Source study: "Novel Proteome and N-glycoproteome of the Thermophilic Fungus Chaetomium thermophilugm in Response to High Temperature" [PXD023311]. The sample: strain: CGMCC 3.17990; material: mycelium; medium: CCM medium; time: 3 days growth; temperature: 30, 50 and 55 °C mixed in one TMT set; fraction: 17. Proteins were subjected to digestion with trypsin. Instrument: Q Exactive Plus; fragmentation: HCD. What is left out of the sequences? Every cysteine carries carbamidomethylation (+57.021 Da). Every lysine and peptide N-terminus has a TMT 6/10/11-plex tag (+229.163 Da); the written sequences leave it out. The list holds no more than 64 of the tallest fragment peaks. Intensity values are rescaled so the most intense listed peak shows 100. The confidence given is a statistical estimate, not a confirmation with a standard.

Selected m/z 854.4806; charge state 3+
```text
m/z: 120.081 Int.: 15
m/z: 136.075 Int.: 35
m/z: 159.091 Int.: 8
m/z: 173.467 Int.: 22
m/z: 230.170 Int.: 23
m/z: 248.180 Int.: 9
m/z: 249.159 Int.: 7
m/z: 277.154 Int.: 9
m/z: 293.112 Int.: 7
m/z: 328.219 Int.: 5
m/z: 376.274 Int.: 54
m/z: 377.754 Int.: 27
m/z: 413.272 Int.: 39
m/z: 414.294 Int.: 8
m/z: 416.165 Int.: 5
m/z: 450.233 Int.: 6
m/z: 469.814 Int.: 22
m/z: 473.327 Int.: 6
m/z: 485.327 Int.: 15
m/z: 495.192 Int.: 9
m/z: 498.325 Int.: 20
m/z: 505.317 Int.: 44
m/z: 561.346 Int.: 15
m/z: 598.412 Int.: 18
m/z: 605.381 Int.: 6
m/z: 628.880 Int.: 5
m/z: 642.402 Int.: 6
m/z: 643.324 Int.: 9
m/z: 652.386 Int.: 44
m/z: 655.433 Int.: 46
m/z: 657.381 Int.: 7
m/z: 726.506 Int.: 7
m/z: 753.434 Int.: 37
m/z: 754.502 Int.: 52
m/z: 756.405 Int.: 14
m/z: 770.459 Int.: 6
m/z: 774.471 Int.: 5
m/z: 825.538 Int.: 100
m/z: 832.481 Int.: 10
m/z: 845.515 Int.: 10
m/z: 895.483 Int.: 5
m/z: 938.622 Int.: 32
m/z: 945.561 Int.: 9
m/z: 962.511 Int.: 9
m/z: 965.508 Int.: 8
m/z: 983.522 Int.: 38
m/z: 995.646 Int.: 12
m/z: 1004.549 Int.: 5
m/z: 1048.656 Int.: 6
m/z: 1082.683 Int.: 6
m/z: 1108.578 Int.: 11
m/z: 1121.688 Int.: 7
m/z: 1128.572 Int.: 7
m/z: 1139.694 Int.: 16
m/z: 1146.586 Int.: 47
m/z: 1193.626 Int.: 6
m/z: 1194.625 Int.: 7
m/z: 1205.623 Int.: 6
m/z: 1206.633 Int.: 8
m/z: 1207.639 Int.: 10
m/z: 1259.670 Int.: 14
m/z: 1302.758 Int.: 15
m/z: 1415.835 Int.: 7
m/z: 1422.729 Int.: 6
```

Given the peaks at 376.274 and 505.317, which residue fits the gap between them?
gap=129.043; residue=glutamate (E); residue mass=129.043

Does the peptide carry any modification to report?
None to report.

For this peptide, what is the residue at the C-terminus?
Residue: lysine (K).

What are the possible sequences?
AIAIGVAIGSGYLYETTFEK
Assignment confidence: 99%

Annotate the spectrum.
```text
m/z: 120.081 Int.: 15 imm F
m/z: 136.075 Int.: 35 imm Y
m/z: 159.091 Int.: 8 ?
m/z: 173.467 Int.: 22 ?
m/z: 230.170 Int.: 23 whole tag
m/z: 248.180 Int.: 9 ?
m/z: 249.159 Int.: 7 internal YL-CO
m/z: 277.154 Int.: 9 internal YL
m/z: 293.112 Int.: 7 internal YE
m/z: 328.219 Int.: 5 ?
m/z: 376.274 Int.: 54 y1
m/z: 377.754 Int.: 27 ?
m/z: 413.272 Int.: 39 ?
m/z: 414.294 Int.: 8 b2
m/z: 416.165 Int.: 5 ?
m/z: 450.233 Int.: 6 ?
m/z: 469.814 Int.: 22 ?
m/z: 473.327 Int.: 6 ?
m/z: 485.327 Int.: 15 b3
m/z: 495.192 Int.: 9 ?
m/z: 498.325 Int.: 20 ?
m/z: 505.317 Int.: 44 y2
m/z: 561.346 Int.: 15 ?
m/z: 598.412 Int.: 18 b4
m/z: 605.381 Int.: 6 ?
m/z: 628.880 Int.: 5 ?
m/z: 642.402 Int.: 6 ?
m/z: 643.324 Int.: 9 ?
m/z: 652.386 Int.: 44 y3
m/z: 655.433 Int.: 46 b5
m/z: 657.381 Int.: 7 ?
m/z: 726.506 Int.: 7 a6
m/z: 753.434 Int.: 37 y4
m/z: 754.502 Int.: 52 b6
m/z: 756.405 Int.: 14 ?
m/z: 770.459 Int.: 6 ?
m/z: 774.471 Int.: 5 ?
m/z: 825.538 Int.: 100 b7
m/z: 832.481 Int.: 10 ?
m/z: 845.515 Int.: 10 ?
m/z: 895.483 Int.: 5 ?
m/z: 938.622 Int.: 32 b8
m/z: 945.561 Int.: 9 ?
m/z: 962.511 Int.: 9 ?
m/z: 965.508 Int.: 8 y6-H2O
m/z: 983.522 Int.: 38 y6
m/z: 995.646 Int.: 12 b9
m/z: 1004.549 Int.: 5 ?
m/z: 1048.656 Int.: 6 ?
m/z: 1082.683 Int.: 6 b10
m/z: 1108.578 Int.: 11 ?
m/z: 1121.688 Int.: 7 b11-H2O
m/z: 1128.572 Int.: 7 y7-H2O
m/z: 1139.694 Int.: 16 b11
m/z: 1146.586 Int.: 47 y7
m/z: 1193.626 Int.: 6 ?
m/z: 1194.625 Int.: 7 ?
m/z: 1205.623 Int.: 6 ?
m/z: 1206.633 Int.: 8 ?
m/z: 1207.639 Int.: 10 ?
m/z: 1259.670 Int.: 14 y8
m/z: 1302.758 Int.: 15 b12
m/z: 1415.835 Int.: 7 b13
m/z: 1422.729 Int.: 6 y9
```